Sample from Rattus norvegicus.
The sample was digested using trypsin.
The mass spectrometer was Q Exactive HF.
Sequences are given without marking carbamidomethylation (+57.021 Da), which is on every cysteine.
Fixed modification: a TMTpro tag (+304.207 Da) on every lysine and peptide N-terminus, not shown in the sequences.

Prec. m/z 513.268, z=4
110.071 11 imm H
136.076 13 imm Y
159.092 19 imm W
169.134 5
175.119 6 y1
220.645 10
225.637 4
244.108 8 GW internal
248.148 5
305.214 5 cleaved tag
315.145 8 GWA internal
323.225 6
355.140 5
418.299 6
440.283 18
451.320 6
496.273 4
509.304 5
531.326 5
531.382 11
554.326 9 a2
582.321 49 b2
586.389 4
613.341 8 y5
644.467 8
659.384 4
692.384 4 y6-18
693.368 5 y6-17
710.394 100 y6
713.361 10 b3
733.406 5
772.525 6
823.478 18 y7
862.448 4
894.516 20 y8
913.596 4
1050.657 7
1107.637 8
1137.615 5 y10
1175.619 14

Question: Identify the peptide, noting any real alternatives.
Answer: NYMAEGWALPVTHTR (0.99)

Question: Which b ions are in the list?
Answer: b2 and b3.

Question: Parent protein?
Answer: Trafficking protein particle complex subunit 10 (Trappc10, F1MAQ4), residues 508 to 522.